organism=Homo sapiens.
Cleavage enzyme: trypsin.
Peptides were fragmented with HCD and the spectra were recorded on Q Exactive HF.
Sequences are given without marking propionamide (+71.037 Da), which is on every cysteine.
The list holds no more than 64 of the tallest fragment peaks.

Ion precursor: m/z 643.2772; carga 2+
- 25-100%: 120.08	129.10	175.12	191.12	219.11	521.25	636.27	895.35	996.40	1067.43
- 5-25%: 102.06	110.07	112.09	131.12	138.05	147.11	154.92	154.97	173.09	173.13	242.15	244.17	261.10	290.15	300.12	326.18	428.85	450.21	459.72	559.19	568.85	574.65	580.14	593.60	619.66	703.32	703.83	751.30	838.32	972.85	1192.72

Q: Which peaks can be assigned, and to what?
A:
m/z 112.09: Imm-R-NH3
m/z 120.08: Imm-F
m/z 173.09: internal-AT
m/z 175.12: y1
m/z 191.12: a2
m/z 219.11: b2
m/z 290.15: b3
m/z 450.21: y3
m/z 521.25: y4
m/z 636.27: y5
m/z 751.30: y6
m/z 838.32: y7
m/z 895.35: y8
m/z 996.40: y9
m/z 1067.43: y10

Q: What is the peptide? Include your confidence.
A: AFATGSDDATCR [near certain, 99%]

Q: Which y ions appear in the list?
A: y1, y3, y4, y5, y6, y7, y8, y9 and y10.

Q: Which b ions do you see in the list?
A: b2 and b3.

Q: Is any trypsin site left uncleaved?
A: It has none.

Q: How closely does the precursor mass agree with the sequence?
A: Compared with the calculated m/z (643.2775), the error amounts to -0.5 ppm.